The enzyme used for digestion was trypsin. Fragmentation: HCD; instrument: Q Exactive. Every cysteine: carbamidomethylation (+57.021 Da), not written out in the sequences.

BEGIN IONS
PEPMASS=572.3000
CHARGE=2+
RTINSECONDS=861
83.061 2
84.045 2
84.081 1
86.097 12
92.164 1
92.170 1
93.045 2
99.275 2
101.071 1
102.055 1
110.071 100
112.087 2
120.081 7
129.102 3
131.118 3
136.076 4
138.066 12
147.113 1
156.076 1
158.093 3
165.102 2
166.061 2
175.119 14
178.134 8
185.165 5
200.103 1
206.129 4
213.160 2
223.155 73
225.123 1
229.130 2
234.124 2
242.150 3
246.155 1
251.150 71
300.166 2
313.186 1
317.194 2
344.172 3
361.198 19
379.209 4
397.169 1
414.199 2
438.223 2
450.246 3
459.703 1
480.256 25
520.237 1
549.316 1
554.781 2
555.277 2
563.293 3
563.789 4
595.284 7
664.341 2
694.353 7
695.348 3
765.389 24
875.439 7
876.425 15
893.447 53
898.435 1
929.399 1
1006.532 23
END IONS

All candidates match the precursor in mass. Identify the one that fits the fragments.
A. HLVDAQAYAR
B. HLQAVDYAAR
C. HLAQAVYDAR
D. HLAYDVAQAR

HLQAVDYAAR, choice B. Matched b and y ions stand at 8 for A, 15 for B, 8 for C and 6 for D.

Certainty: high
Assignments:
m/z 84.045: imm(Q-NH3)
m/z 86.097: imm(L/I)
m/z 101.071: imm(Q)
m/z 110.071: imm(H)
m/z 112.087: imm(R-NH3)
m/z 136.076: imm(Y)
m/z 158.093: y1-NH3
m/z 175.119: y1
m/z 200.103: int. QA
m/z 223.155: a2
m/z 229.130: y2-NH3
m/z 242.150: int. LQ
m/z 246.155: y2
m/z 251.150: b2
m/z 300.166: y3-NH3
m/z 313.186: int. LQA
m/z 317.194: y3
m/z 361.198: b3-H2O
m/z 379.209: b3
m/z 414.199: int. QAVD
m/z 438.223: y8-H2O^2
m/z 450.246: b4
m/z 480.256: y4
m/z 549.316: b5
m/z 563.293: p-H2O^2
m/z 563.789: p-NH3^2
m/z 595.284: y5
m/z 664.341: b6
m/z 694.353: y6
m/z 765.389: y7
m/z 875.439: y8-H2O
m/z 876.425: y8-NH3
m/z 893.447: y8
m/z 898.435: b8
m/z 1006.532: y9